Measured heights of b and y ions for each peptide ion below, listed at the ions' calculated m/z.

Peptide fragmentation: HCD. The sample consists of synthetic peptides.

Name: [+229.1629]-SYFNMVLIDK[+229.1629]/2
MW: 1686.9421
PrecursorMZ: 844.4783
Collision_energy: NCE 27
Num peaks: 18
317.202 15 b1
376.276 100 y1
480.266 16 b2
491.303 29 y2
604.387 22 y3
627.334 15 b3
717.471 33 y4
741.377 15 b4
816.539 18 y5
872.417 25 b5
947.580 10 y6
971.486 35 b6
1061.623 15 y7
1084.570 23 b7
1197.654 19 b8
1208.691 12 y8
1312.681 54 b9
1371.754 9 y9

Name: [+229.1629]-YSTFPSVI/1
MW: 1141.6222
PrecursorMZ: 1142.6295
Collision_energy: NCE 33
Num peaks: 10
231.170 4 y2
393.234 34 b1
415.255 13 y4
480.266 42 b2
562.324 4 y5
581.313 95 b3
728.382 100 b4
825.434 2 b5
912.466 26 b6
1011.535 14 b7

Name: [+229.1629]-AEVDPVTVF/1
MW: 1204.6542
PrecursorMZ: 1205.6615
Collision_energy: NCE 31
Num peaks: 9
301.207 4 b1
430.250 17 b2
529.318 11 b3
562.324 2 y5
644.345 100 b4
741.398 8 b5
840.466 17 b6
941.514 13 b7
1040.583 12 b8

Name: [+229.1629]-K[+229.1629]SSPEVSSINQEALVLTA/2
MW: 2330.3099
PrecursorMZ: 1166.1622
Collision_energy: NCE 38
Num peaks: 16
191.103 8 y2
587.428 24 b1
674.460 13 b2
687.406 42 b9^2
744.427 75 b10^2
761.492 27 b3
808.456 71 b11^2
872.978 100 b12^2
908.496 65 b13^2
965.038 7 b14^2
987.588 26 b5
1086.656 26 b6
1173.688 19 b7
1260.720 22 b8
1373.804 14 b9
1487.847 8 b10

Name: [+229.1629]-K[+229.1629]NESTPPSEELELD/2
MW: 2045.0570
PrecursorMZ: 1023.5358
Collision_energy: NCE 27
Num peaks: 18
247.129 2 y2
587.428 2 b1
650.369 4 b8^2
701.471 1 b2
714.890 11 b9^2
779.412 42 b10^2
830.514 4 b3
835.954 40 b11^2
900.475 100 b12^2
917.546 5 b4
931.425 2 y8
957.017 39 b13^2
1018.593 31 b5
1028.478 23 y9
1129.526 1 y10
1299.731 1 b8
1428.773 2 b9
1557.816 1 b10

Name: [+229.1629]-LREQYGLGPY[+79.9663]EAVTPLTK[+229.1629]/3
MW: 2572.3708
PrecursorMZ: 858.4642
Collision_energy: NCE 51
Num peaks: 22
250.181 10 b2^2
314.703 14 b3^2
343.254 41 b1
376.276 82 y1
378.732 11 b4^2
460.264 11 b5^2
477.323 100 y2
488.774 48 b6^2
499.355 16 b2
545.316 14 b7^2
573.827 35 b8^2
590.407 29 y3
622.353 13 b9^2
628.398 26 b3
687.460 37 y4
743.868 2 b10^2
756.457 9 b4
788.508 6 y5
919.520 5 b5
976.541 18 b6
1089.625 7 b7
1146.647 14 b8

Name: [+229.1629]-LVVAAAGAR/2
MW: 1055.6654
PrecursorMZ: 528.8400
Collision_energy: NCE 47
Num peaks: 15
175.119 100 y1
246.156 7 y2
303.178 13 y3
343.254 100 b1
374.215 13 y4
442.323 77 b2
445.252 14 y5
516.289 21 y6
541.391 64 b3
612.428 80 b4
615.357 23 y7
683.465 40 b5
714.426 27 y8
754.502 10 b6
811.524 8 b7